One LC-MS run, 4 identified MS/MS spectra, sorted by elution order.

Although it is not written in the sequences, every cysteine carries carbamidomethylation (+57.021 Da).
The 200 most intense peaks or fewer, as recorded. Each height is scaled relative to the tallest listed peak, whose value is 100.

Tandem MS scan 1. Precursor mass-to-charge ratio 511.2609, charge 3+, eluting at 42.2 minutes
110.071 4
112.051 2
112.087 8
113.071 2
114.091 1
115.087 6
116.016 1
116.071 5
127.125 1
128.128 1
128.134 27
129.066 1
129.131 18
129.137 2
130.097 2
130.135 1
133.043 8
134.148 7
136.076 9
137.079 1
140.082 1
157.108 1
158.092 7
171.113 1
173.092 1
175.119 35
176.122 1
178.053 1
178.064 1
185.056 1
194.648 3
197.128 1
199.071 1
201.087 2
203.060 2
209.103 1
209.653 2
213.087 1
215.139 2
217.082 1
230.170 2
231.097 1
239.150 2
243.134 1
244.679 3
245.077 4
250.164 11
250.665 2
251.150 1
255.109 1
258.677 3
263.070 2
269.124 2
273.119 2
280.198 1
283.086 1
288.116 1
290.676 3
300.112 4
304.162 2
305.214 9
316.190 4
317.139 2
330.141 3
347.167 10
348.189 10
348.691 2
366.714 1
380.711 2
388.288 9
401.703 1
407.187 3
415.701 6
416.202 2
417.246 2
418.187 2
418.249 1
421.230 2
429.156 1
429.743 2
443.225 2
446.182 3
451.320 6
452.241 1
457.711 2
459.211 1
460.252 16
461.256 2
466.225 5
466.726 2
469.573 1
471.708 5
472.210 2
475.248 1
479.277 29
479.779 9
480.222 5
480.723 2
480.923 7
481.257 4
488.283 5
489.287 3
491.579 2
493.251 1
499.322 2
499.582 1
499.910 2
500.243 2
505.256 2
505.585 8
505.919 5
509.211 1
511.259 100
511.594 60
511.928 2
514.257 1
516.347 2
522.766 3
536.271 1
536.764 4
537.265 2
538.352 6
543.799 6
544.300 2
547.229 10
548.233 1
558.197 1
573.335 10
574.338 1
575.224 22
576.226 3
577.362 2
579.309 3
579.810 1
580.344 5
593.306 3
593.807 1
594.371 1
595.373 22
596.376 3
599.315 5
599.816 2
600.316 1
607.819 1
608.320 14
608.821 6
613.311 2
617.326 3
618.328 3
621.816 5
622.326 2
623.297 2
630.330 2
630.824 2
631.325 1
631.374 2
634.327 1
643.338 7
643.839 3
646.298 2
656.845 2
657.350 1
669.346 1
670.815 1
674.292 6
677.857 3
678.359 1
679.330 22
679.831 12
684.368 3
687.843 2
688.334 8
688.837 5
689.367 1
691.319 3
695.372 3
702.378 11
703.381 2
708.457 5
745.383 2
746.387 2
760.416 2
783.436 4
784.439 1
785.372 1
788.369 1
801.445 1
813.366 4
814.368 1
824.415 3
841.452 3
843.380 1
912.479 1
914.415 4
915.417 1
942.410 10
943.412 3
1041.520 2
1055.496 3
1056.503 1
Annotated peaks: y1 +R (175.119), y3 +GD (347.167), y4 +L (460.252), y5 +I (573.335), y6 +E (702.378), y7^2 +R (429.743), y8^2 +V (479.277), y9^2 +E (543.799), y10^2 +E (608.320), b2 +CR (317.139), b3 +E (446.182), b4 +E (575.224), b4^2 (288.116), b5 +V (674.292), b6^2 +R (415.701), b7^2 +E (480.222), b8^2 +I (536.764), b9^2 +L (593.306), b10^2 +G (621.816), b11^2 +D (679.330), y1-H2O (157.108), y1-NH3 (158.092), y2-NH3 (273.119), y3-NH3 (330.141), y4-NH3 (443.225), y6-H2O (684.368), y7-NH3 (841.452), y7-NH3^2 (421.230), y10-H2O^2 (599.315), y11-NH3^2 (677.857), b2-NH3 (300.112), b3-NH3 (429.156), b4-NH3 (558.197), b6-NH3 (813.366), b6-NH3^2 (407.187), b7-NH3 (942.410), b7-NH3^2 (471.708), b8-NH3 (1055.496), b11-NH3^2 (670.815), a1 (133.043), a3 (418.187), a4 (547.229), a5 (646.298), precursor-H2O^3 (505.256), precursor-NH3^3 (505.585), precursor^3 (511.259), LG internal (171.113), EI-CO internal (215.139), EI internal (243.134), immonium R-NH3 (112.087), y1 isotope (176.122), b6^2 isotope (416.202), y4 isotope (461.256), b7-NH3^2 isotope (472.210), y8^2 isotope (479.779), b7^2 isotope (480.723), precursor-NH3^3 isotope (505.919), precursor^3 isotope (511.594), precursor^3 2nd isotope (511.928), b8^2 isotope (537.265), y9^2 isotope (544.300), a4 isotope (548.233), y5 isotope (574.338), b4 isotope (576.226), b9^2 isotope (593.807), y10-H2O^2 isotope (599.816), y10-H2O^2 2nd isotope (600.316), y10^2 isotope (608.821), y11-NH3^2 isotope (678.359), b11^2 isotope (679.831), y6 isotope (703.381), b6-NH3 isotope (814.368), b7-NH3 isotope (943.412), b8-NH3 isotope (1056.503)
Possible peptides: {"CREEVREILGDR": "confident"}
PTMs: only the fixed ones
Calculated monoisotopic mass: 1530.7573 Da
Error: +2.3 ppm
Bonds covered: 10 of 11
From protein: Cytochrome P450 4B1 (Cyp4b1, Q64462)

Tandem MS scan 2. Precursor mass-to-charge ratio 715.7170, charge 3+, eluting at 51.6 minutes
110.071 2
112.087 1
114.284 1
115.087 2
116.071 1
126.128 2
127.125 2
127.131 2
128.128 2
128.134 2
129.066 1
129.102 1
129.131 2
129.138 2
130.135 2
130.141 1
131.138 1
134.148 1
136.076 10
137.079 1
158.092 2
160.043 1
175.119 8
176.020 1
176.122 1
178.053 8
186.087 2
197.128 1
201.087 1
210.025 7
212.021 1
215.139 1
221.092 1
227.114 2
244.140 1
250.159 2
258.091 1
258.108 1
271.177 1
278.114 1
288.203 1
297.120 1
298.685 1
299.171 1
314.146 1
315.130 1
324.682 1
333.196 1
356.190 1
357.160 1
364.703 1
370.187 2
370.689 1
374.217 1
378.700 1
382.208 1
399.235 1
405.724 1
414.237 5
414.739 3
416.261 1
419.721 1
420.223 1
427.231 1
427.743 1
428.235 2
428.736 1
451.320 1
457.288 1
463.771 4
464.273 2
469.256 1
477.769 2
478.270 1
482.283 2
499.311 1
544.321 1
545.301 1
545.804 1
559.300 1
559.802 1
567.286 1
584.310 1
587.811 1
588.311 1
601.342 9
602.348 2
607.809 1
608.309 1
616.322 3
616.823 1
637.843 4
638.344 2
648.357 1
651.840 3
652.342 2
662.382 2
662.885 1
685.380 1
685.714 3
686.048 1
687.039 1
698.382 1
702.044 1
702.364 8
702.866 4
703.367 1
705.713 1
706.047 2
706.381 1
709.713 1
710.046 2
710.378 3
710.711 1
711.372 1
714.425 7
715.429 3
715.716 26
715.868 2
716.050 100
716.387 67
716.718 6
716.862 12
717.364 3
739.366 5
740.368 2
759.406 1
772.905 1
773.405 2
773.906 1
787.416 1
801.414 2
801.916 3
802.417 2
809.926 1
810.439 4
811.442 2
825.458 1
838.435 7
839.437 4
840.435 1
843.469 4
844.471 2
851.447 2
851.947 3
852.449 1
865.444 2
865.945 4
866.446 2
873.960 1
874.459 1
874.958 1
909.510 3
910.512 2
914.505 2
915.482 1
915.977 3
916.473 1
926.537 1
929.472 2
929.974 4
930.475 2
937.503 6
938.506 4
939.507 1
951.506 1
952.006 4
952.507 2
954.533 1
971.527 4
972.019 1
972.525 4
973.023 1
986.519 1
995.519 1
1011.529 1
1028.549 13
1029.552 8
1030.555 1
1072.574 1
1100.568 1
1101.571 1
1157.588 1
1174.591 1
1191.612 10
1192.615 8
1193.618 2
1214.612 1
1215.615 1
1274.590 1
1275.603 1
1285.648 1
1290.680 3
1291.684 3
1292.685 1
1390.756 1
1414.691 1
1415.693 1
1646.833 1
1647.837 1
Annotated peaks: y1 +R (175.119), y2 +I (288.203), y3 +Q (416.261), y4 +Q (544.321), y5 +G (601.342), y7 +EI (843.469), y8 +A (914.505), y9 +G (971.527), y10 +G (1028.549), y11 +Y (1191.612), y12 +V (1290.680), y15 +PCV (1646.833), y17^2 +VR (951.506), b2 +SR (244.140), b4 +VR (499.311), b4^2 (250.159), b5^2 +P (298.685), b6^2 +C (378.700), b7^2 +V (428.235), b8 +V (954.533), b8^2 (477.769), b9^2 +Y (559.300), b10^2 +G (587.811), b11^2 +G (616.322), b12^2 +A (651.840), b14^2 +EI (772.905), b15^2 +G (801.414), b16^2 +Q (865.444), b17^2 +Q (929.472), y1-NH3 (158.092), y2-NH3 (271.177), y3-NH3 (399.235), y5-NH3 (584.310), y7-H2O (825.458), y10-NH3 (1011.529), y11-NH3 (1174.591), b2-NH3 (227.114), b4-NH3 (482.283), b6-NH3 (739.366), b6-NH3^2 (370.187), b7-NH3 (838.435), b7-NH3^2 (419.721), b8-NH3 (937.503), b8-NH3^2 (469.256), b9-NH3 (1100.568), b10-NH3 (1157.588), b11-NH3 (1214.612), b11-NH3^2 (607.809), b12-NH3 (1285.648), b13-NH3 (1414.691), a8 (926.537), precursor-H2O^3 (709.713), precursor-NH3^3 (710.046), precursor^3 (715.716), GA internal (129.066), GQ internal (186.087), AE internal (201.087), YG internal (221.092), PC internal (258.091), GAE internal (258.108), YGG internal (278.114), IGQ internal (299.171), GQQ internal (314.146), GGAE internal (315.130), PCV internal (357.160), IGQQ internal (427.231), immonium R-NH3 (112.087), immonium Y (136.076), immonium Y isotope (137.079), y1 isotope (176.122), b6-NH3^2 isotope (370.689), b7-NH3^2 isotope (420.223), b7^2 isotope (428.736), b8^2 isotope (478.270), b9^2 isotope (559.802), b10^2 isotope (588.311), y5 isotope (602.348), b11-NH3^2 isotope (608.309), b11^2 isotope (616.823), b12^2 isotope (652.342), precursor-NH3^3 isotope (710.378), precursor-NH3^3 2nd isotope (710.711), b6-NH3 isotope (740.368), b14^2 isotope (773.405), b14^2 2nd isotope (773.906), b15^2 isotope (801.916), b15^2 2nd isotope (802.417), b7-NH3 isotope (839.437), b7-NH3 2nd isotope (840.435), y7 isotope (844.471), b17^2 isotope (929.974), b17^2 2nd isotope (930.475), b8-NH3 isotope (938.506), b8-NH3 2nd isotope (939.507), y9 isotope (972.525), y10 isotope (1029.552), y10 2nd isotope (1030.555), b9-NH3 isotope (1101.571), y11 isotope (1192.615), y11 2nd isotope (1193.618), b11-NH3 isotope (1215.615), y12 isotope (1291.684), y12 2nd isotope (1292.685), b13-NH3 isotope (1415.693), y15 isotope (1647.837)
Possible peptides: {"SRVRPCVVYGGAEIGQQIR": "confident"}
PTMs: only the fixed ones
Calculated monoisotopic mass: 2144.1273 Da
Error: +0.9 ppm
Bonds covered: 15 of 18
From protein: ATP-dependent RNA helicase DDX3X (Ddx3x, Q62167)

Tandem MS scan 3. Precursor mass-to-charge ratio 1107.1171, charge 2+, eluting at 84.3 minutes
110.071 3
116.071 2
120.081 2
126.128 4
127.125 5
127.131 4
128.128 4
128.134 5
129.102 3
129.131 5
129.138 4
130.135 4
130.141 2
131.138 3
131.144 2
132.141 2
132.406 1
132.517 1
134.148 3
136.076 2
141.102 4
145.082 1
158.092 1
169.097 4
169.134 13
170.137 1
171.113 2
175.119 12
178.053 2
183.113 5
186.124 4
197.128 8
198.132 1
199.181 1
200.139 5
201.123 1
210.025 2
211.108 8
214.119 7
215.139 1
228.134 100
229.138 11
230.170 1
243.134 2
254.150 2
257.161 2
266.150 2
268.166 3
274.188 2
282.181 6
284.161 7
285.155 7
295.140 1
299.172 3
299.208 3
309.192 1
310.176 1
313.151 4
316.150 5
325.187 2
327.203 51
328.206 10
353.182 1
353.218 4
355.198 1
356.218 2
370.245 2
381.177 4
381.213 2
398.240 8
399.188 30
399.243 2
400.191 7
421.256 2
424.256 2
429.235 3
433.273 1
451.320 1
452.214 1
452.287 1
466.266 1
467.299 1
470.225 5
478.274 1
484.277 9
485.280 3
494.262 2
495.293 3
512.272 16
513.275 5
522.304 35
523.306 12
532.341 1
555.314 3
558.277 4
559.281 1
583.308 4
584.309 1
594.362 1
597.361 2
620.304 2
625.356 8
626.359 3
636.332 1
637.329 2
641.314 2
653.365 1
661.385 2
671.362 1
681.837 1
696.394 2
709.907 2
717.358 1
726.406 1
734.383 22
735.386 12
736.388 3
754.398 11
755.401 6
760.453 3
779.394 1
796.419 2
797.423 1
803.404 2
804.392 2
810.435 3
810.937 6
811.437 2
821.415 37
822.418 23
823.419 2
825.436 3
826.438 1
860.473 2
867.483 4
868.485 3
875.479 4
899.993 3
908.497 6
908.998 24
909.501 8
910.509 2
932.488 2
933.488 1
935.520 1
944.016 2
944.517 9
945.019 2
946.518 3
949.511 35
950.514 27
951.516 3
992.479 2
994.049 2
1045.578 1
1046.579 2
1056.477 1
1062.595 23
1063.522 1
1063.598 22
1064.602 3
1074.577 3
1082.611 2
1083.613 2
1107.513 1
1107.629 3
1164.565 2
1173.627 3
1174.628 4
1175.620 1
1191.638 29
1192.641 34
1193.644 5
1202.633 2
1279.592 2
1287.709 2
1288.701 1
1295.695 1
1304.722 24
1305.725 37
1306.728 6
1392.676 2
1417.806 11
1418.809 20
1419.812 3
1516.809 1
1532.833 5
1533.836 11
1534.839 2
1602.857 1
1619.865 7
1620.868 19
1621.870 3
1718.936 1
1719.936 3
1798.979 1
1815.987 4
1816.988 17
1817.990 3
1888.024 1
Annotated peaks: y1 +R (175.119), y2 +V (274.188), y3 +F (421.256), y4 +T (522.304), y5 +D (637.329), y6 +P (734.383), y7 +S (821.415), y8 +K (949.511), y9 +I (1062.595), y10 +E (1191.638), y11 +I (1304.722), y12 +I (1417.806), y13 +D (1532.833), y14 +S (1619.865), y14^2 (810.435), y15 +V (1718.936), y16 +P (1815.987), y16^2 (908.497), y17^2 +A (944.016), b2 +LN (228.134), b3 +V (327.203), b4 +A (398.240), b5 +P (495.293), b6 +V (594.362), b8 +SD (796.419), y1-NH3 (158.092), y2-NH3 (257.161), y5-NH3 (620.304), y6-NH3 (717.358), y7-H2O (803.404), y7-NH3 (804.392), y8-NH3 (932.488), y9-NH3 (1045.578), y10-H2O (1173.627), b2-NH3 (211.108), b3-H2O (309.192), b3-NH3 (310.176), b4-NH3 (381.213), b8-NH3 (779.394), a2 (200.139), a3 (299.208), a4 (370.245), a5 (467.299), AP-CO internal (141.102), AP internal (169.097), PV-CO internal (169.134), VA internal (171.113), NV-CO internal (186.124), PV internal (197.128), NV internal (214.119), IE-CO internal (215.139), IE internal (243.134), PVS-H2O internal (266.150), VAP internal (268.166), PVS internal (284.161), NVA internal (285.155), SDI internal (316.150), APVS internal (355.198), IIE internal (356.218), PVSD internal (399.188), SDII internal (429.235), PVSDI internal (512.272), PVSDII internal (625.356), immonium F (120.081), PV-CO internal isotope (170.137), PV internal isotope (198.132), b2 isotope (229.138), b3 isotope (328.206), b4 isotope (399.243), PVSD internal isotope (400.191), PVSDI internal isotope (513.275), y4 isotope (523.306), PVSDII internal isotope (626.359), y6 isotope (735.386), y6 2nd isotope (736.388), b8 isotope (797.423), y7 isotope (822.418), y7 2nd isotope (823.419), y8-NH3 isotope (933.488), y8 isotope (950.514), y8 2nd isotope (951.516), y9-NH3 isotope (1046.579), y9 isotope (1063.598), y9 2nd isotope (1064.602), y10 isotope (1192.641), y10 2nd isotope (1193.644), y11 isotope (1305.725), y11 2nd isotope (1306.728)
Possible peptides: {"LNVAPVSDIIEIKSPDTFVR": "confident"}
PTMs: none
Calculated monoisotopic mass: 2212.2103 Da
Error: +4.2 ppm
Bonds covered: 18 of 19
From protein: Electron transfer flavoprotein subunit alpha, mitochondrial (Etfa, Q99LC5)

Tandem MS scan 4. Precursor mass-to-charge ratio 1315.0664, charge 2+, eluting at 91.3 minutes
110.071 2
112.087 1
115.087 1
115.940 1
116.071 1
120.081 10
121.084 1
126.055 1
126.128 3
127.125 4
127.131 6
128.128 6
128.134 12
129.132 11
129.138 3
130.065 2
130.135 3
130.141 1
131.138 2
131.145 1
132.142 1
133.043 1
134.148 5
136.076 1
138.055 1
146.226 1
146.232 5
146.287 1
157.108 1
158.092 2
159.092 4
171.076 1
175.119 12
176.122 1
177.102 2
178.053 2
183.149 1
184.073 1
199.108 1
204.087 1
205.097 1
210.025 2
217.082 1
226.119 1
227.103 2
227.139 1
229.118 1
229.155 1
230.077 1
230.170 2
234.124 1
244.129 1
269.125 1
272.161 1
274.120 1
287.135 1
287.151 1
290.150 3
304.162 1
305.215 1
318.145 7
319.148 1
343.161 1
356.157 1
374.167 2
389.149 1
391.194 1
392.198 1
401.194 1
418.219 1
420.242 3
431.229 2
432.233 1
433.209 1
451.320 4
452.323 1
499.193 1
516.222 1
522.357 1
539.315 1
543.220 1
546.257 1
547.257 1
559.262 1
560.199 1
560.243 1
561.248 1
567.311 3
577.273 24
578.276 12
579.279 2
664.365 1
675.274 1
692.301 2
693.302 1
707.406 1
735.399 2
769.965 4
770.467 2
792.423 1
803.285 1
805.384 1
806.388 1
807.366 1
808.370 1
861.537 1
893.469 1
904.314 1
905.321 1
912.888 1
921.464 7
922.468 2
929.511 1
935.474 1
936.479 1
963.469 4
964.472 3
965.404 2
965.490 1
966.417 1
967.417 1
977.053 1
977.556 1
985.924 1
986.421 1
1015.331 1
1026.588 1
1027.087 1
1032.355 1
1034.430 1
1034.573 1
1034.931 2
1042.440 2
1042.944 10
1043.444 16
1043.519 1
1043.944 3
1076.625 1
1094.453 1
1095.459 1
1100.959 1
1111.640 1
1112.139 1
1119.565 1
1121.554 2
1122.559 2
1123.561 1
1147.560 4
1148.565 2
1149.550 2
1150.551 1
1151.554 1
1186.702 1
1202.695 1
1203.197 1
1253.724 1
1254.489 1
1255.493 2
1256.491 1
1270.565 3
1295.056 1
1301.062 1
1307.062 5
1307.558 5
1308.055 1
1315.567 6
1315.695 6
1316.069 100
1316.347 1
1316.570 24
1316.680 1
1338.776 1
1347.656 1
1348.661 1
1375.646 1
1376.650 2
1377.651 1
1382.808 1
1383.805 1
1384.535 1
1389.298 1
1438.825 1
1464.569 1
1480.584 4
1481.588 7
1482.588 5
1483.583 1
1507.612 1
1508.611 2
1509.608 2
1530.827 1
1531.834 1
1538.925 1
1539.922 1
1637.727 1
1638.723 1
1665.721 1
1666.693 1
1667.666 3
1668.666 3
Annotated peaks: y1 +R (175.119), y2 +E (304.162), y3 +S (391.194), y4 +W (577.273), y5 +D (692.301), y6 +I (805.384), y8 +EC (1094.453), y9 +C (1254.489), y11 +PE (1480.584), y15^2 (1042.440), b2 +[Acetyl]-AG (171.076), b3 +F (318.145), b4 +L (431.229), b5 +D (546.257), b7 +NF (807.366), b8 +R (963.469), b9 +W (1149.550), b11 +PE (1375.646), y1-H2O (157.108), y1-NH3 (158.092), y2-NH3 (287.135), y3-NH3 (374.167), y4-H2O (559.262), y4-NH3 (560.243), y5-NH3 (675.274), a3 (290.150), a8 (935.474), a9 (1121.554), a11 (1347.656), LDN internal (343.161), CID internal (389.149), NFR internal (418.219), GFLD internal (433.209), immonium R-NH3 (112.087), immonium F (120.081), immonium C(cam) (133.043), immonium W (159.092), immonium F isotope (121.084), y1 isotope (176.122), b3 isotope (319.148), y3 isotope (392.198), b4 isotope (432.233), y4-NH3 isotope (561.248), y4 isotope (578.276), y4 2nd isotope (579.279), y5 isotope (693.302), y6 isotope (806.388), b7 isotope (808.370), a8 isotope (936.479), b8 isotope (964.472), y8 isotope (1095.459), a9 isotope (1122.559), a9 2nd isotope (1123.561), b9 isotope (1150.551), b9 2nd isotope (1151.554), a11 isotope (1348.661), b11 isotope (1376.650), b11 2nd isotope (1377.651), y11 isotope (1481.588), y11 2nd isotope (1482.588), y11 3rd isotope (1483.583)
Possible peptides: {"[Acetyl]-AGFLDNFRWPECECIDWSER": "confident"}
PTMs: acetylation on the N-terminus
Calculated monoisotopic mass: 2628.1162 Da
Error: +0.8 ppm
Bonds covered: 15 of 19
From protein: Transmembrane protein 50B (Tmem50b, Q9D1X9)

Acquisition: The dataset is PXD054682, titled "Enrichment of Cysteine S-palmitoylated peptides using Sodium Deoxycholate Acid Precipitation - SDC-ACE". Organisms in this study: Acyrthosiphon pisum and Mus musculus. The study introduces SDC-ACE, an enrichment method for S-palmitoylated peptides based on their co-precipitation with sodium deoxycholate under acidic conditions. It is applied to mouse brain, to six mouse tissues compared by TMTpro labelling, and to brains of diabetic db/db mice versus wild type. Conditions of this sample: material: tissue membrane protein fraction (pooled TMT mix of six tissues); tmt channels: kidney, heart, brain, liver, brown adipose tissue, white adipose tissue (2 replicates each), tissue mixture; extract: SDC-ACE enriched de-palmitoylated peptides; method: TMTpro labelling, high pH RP fractionation, Orbitrap Exploris 480, HCD; fraction: high pH fraction 02. The sample was digested using trypsin. MS2 fragmentation method: HCD.